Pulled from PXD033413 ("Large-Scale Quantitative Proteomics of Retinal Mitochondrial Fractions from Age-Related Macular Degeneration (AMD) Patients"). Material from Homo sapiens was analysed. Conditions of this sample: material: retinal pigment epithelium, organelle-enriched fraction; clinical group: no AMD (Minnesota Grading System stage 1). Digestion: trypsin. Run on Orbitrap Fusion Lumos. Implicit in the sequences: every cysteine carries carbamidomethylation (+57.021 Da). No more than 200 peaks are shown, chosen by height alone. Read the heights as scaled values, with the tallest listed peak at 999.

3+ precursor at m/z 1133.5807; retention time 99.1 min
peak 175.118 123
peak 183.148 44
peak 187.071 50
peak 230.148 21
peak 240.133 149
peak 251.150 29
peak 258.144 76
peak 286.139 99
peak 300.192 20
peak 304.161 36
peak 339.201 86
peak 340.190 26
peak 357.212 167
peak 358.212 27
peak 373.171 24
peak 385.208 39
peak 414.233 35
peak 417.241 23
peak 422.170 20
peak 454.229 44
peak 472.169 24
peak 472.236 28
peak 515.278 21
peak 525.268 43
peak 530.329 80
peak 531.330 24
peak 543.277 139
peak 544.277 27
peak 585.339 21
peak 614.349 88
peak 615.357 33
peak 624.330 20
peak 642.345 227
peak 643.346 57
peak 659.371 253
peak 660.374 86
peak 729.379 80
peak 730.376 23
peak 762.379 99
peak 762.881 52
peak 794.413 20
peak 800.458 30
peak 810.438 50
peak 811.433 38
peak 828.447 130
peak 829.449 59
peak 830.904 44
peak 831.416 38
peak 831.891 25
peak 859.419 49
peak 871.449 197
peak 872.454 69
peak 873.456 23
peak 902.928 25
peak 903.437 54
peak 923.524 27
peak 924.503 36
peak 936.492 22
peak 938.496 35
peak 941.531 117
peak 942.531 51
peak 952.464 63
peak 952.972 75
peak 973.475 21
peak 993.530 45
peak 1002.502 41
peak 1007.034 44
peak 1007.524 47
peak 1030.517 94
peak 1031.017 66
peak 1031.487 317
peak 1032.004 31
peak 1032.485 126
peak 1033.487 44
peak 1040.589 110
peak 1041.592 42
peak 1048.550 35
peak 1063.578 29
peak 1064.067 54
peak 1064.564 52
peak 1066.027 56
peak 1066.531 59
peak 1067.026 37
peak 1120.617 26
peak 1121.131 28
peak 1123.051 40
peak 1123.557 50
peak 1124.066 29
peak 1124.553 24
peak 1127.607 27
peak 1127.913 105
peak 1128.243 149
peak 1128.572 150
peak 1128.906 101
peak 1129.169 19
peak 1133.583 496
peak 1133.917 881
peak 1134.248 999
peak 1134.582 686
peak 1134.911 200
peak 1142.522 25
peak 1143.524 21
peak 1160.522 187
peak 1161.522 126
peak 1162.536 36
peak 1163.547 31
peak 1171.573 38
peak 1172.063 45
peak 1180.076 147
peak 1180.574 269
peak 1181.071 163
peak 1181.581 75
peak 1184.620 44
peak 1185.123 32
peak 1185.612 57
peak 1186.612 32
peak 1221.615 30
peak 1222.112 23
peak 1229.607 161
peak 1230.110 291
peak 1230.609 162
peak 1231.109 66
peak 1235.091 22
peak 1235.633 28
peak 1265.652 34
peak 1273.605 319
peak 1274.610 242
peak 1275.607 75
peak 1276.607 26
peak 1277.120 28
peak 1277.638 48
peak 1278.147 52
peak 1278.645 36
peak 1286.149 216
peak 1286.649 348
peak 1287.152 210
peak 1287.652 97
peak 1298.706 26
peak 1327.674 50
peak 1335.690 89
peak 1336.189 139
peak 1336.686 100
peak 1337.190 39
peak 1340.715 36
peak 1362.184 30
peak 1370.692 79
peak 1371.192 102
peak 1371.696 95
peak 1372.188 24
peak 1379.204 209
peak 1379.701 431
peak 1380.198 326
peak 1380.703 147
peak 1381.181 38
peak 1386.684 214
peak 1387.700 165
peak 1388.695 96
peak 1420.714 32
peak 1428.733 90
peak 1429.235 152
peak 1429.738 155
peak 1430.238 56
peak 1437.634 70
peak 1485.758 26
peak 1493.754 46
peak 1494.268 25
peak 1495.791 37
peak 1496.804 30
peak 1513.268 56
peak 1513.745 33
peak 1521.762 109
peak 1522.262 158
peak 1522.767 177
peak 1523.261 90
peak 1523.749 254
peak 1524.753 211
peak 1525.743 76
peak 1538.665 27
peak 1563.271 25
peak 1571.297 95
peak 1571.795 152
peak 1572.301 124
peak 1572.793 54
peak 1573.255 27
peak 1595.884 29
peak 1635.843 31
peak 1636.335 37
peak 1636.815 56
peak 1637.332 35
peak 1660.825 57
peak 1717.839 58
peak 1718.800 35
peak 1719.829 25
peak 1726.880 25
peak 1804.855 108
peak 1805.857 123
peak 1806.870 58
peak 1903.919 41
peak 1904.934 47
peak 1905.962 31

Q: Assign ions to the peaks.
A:
175.12 → y1 +R
304.16 → y2 +E
417.24 → y3 +I
530.33 → y4 +L
659.37 → y5 +E
871.45 → y7 +PD
1031.49 → y8 +C
1160.52 → y9 +E
1273.61 → y10 +L
1386.68 → y11 +L
1523.75 → y12 +H
762.38 → y12^2+
1660.83 → y13 +H
830.90 → y13^2+
1717.84 → y14 +G
859.42 → y14^2+
1804.86 → y15 +S
902.93 → y15^2+
1903.92 → y16 +V
952.46 → y16^2+
1030.52 → y18^2+ +GV
1066.03 → y19^2+ +A
1123.05 → y20^2+ +N
1180.08 → y21^2+ +N
1229.61 → y22^2+ +V
1286.15 → y23^2+ +L
1335.69 → y24^2+ +V
1379.20 → y25^2+ +S
1428.73 → y26^2+ +V
1521.76 → y28^2+ +GE
1571.30 → y29^2+ +V
1635.84 → y30^2+ +E
258.14 → b2 +KE
357.21 → b3 +V
414.23 → b4 +G
543.28 → b5 +E
642.35 → b6 +V
729.38 → b7 +S
828.45 → b8 +V
941.53 → b9 +L
1040.59 → b10 +V
1495.79 → b15
938.50 → b19^2+
1007.03 → b20^2+ +H
1063.58 → b21^2+ +L
1184.62 → b23^2+ +LE
1370.69 → b26^2+ +CPD
1142.52 → y9-18
1171.57 → y21-17^2+
1277.64 → y23-17^2+
1513.27 → y28-17^2+
240.13 → b2-18
339.20 → b3-18
340.19 → b3-17
525.27 → b5-18
624.33 → b6-18
810.44 → b8-18
923.52 → b9-18
924.50 → b9-17
1379.70 → b14-17
1362.18 → b26-17^2+
230.15 → a2
515.28 → a5
614.35 → a6
1127.91 → prec-17^3+
1133.58 → prec^3+
187.07 → GE internal
251.15 → HL internal
286.14 → EVG internal
300.19 → SVL internal
373.17 → GEVS internal
385.21 → VGEV internal
358.21 → b3 iso1
531.33 → y4 iso1
544.28 → b5 iso1
615.36 → a6 iso1
643.35 → b6 iso1
660.37 → y5 iso1
730.38 → b7 iso1
762.88 → y12^2+ iso1
829.45 → b8 iso1
872.45 → y7 iso1
873.46 → y7 iso2
942.53 → b9 iso1
952.97 → y16^2+ iso1
1031.02 → y18^2+ iso1
1032.49 → y8 iso1
1033.49 → y8 iso2
1041.59 → b10 iso1
1066.53 → y19^2+ iso1
1067.03 → y19^2+ iso2
1123.56 → y20^2+ iso1
1124.07 → y20^2+ iso2
1128.24 → prec-17^3+ iso1
1128.57 → prec-17^3+ iso2
1128.91 → prec-17^3+ iso3
1133.92 → prec^3+ iso1
1134.25 → prec^3+ iso2
1134.58 → prec^3+ iso3
1143.52 → y9-18 iso1
1161.52 → y9 iso1
1162.54 → y9 iso2
1163.55 → y9 iso3
1180.57 → y21^2+ iso1
1181.07 → y21^2+ iso2
1181.58 → y21^2+ iso3
1185.12 → b23^2+ iso1
1230.11 → y22^2+ iso1
1230.61 → y22^2+ iso2
1231.11 → y22^2+ iso3
1274.61 → y10 iso1
1275.61 → y10 iso2
1276.61 → y10 iso3
1278.15 → y23-17^2+ iso1
1278.65 → y23-17^2+ iso2
1286.65 → y23^2+ iso1
1287.15 → y23^2+ iso2
1287.65 → y23^2+ iso3
1336.19 → y24^2+ iso1
1336.69 → y24^2+ iso2
1337.19 → y24^2+ iso3
1371.19 → b26^2+ iso1
1371.70 → b26^2+ iso2
1372.19 → b26^2+ iso3
1380.70 → b14-17 iso1
1429.24 → y26^2+ iso1
1429.74 → y26^2+ iso2
1430.24 → y26^2+ iso3
1496.80 → b15 iso1
1522.26 → y28^2+ iso1
1522.77 → y28^2+ iso2
1523.26 → y28^2+ iso3
1524.75 → y12 iso1
1571.80 → y29^2+ iso1
1572.30 → y29^2+ iso2
1572.79 → y29^2+ iso3
1636.34 → y30^2+ iso1
1805.86 → y15 iso1
1806.87 → y15 iso2
1904.93 → y16 iso1

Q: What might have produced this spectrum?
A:
* KEVGEVSVLVNNAGVVSGHHLLECPDELIER, probability 99%

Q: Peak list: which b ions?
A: b2, b3, b4, b5, b6, b7, b8, b9, b10, b15, b19, b20, b21, b23 and b26.

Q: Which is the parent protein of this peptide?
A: Retinol dehydrogenase 10 (RDH10, Q8IZV5), residues 134 to 164.

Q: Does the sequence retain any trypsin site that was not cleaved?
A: Yes: after K1 (1 in all).